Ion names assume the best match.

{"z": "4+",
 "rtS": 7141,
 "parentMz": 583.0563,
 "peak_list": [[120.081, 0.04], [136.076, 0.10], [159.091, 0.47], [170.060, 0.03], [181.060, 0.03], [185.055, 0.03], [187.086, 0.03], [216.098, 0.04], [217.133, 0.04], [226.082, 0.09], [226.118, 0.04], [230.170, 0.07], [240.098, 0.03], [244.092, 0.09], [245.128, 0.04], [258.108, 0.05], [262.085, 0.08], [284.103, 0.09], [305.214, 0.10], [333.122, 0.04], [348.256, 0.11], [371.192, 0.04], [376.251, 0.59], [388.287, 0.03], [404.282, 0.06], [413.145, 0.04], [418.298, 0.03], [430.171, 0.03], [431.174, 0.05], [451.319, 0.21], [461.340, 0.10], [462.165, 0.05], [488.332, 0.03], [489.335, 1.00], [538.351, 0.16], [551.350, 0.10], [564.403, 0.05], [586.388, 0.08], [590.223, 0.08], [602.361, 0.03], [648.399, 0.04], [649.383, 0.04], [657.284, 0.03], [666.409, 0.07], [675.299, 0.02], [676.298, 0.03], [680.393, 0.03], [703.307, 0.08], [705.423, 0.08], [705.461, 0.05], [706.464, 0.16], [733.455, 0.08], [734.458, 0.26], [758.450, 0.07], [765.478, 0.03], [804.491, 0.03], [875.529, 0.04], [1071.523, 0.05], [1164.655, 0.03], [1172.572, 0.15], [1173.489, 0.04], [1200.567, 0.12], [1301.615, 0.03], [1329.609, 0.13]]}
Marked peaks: 451.319 = y1, 538.351 = y2, 666.409 = y3, 765.478 = y4, 262.085 = b2, 333.122 = b3, 462.165 = b4, 590.223 = b5, 703.307 = b6, 648.399 = y3-18, 649.383 = y3-17, 875.529 = y5-18, 136.076 = imm(Y), 305.214 = cleaved tag
Potential peptides:
1. NM[Oxidation]AEQIIQEIYSQVQSK[TMTpro] | 0.99
Monoisotopic mass: 2328.1956 Da
Intensity explained: 19%
Cleavages seen: 9 of 16
Precursor neutral mass: 2328.196 Da
Order not shown by the fragments: N1-M2, I7-Q13

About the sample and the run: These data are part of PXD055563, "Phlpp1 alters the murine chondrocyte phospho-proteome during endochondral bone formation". Origin (species): Mus musculus. Sample conditions: material: chondrocytes; extract: total protein (unenriched); fraction: 03. The protein sample was treated with trypsin for digestion. What were the spectra measured on? Orbitrap Fusion Lumos.